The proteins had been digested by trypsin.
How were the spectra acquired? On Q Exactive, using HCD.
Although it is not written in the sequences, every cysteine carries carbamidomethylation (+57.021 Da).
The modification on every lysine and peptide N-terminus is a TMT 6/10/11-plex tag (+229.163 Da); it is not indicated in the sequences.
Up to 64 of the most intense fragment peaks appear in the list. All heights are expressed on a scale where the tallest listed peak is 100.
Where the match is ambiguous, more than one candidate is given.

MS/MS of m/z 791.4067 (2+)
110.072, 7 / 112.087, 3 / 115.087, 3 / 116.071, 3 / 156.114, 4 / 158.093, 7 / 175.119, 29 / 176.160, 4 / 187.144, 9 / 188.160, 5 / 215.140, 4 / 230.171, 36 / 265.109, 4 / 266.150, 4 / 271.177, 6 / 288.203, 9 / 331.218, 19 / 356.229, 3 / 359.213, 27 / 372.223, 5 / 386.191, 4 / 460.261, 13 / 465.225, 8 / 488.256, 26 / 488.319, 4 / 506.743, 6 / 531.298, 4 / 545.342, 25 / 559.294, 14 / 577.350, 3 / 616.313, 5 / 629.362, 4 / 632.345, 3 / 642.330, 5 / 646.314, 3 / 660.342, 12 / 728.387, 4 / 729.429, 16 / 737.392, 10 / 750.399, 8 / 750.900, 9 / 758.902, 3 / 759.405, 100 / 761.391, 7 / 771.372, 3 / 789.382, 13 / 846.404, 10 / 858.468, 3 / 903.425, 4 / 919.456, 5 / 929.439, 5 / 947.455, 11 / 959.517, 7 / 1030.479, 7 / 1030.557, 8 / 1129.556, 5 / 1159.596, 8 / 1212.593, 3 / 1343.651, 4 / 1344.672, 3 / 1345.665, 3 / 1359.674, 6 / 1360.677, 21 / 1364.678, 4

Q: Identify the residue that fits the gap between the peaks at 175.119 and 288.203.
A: Observed 113.084, residue mass 113.084, matched to leucine or isoleucine (L/I).

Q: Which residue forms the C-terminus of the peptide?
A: It is arginine (R).

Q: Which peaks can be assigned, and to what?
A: 112.087 -> immonium R-NH3, 158.093 -> y1-NH3, 175.119 -> y1, 230.171 -> intact tag, 271.177 -> y2-NH3, 288.203 -> y2, 331.218 -> a1, 359.213 -> b1, 372.223 -> y3-NH3, 460.261 -> a2, 488.256 -> b2, 488.319 -> y4, 531.298 -> a3, 559.294 -> b3, 632.345 -> a4, 642.330 -> b4-H2O, 660.342 -> b4, 729.429 -> y7-CH4SO, 759.405 -> parent-CH4SO++, 761.391 -> a5, 771.372 -> b5-H2O, 789.382 -> b5, 846.404 -> b6, 858.468 -> y8-CH4SO, 919.456 -> a7, 929.439 -> b7-H2O, 947.455 -> b7, 959.517 -> y9-CH4SO, 1030.557 -> y10-CH4SO, 1129.556 -> b9-CH4SO, 1159.596 -> y11-CH4SO

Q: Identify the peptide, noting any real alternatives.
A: EEATEGTM[+15.9949]VTLR
Assignment confidence: near certain

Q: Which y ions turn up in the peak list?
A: y1, y2 and y4.

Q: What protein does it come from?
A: Obscurin (Obscn, A2AAJ9), residues 4404 to 4415.